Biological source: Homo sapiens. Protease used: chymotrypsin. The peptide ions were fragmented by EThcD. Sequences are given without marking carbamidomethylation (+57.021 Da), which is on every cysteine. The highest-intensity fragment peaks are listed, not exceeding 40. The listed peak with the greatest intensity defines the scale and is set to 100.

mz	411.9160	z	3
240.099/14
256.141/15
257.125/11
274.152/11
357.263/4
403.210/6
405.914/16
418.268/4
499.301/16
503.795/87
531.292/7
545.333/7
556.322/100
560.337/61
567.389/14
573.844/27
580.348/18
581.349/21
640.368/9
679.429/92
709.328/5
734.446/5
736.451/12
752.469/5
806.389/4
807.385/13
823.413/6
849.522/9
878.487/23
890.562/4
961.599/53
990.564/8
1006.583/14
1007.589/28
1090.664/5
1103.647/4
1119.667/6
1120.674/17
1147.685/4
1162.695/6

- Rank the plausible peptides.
    QQKPGQPPKLL - 99%

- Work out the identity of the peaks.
  567.389 = y5, 752.469 = y7 +GQ, 849.522 = y8 +P, 357.263 = z3 +KLL, 679.429 = z6 +QPP, 736.451 = z7 +G, 961.599 = z9 +KP, 545.333 = z10(2+) +Q, 257.125 = b2 +QQ, 274.152 = c2 +QQ, 499.301 = c4 +KP, 556.322 = c5 +G, 878.487 = c8 +QPP, 1006.583 = c9 +K, 503.795 = c9(2+), 1119.667 = c10 +L, 560.337 = c10(2+), 1090.664 = z10+1, 240.099 = b2-17, 405.914 = precursor-18(3+)

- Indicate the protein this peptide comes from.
  Immunoglobulin kappa variable 4-1 (IGKV4-1, P06312), residues 63 to 73.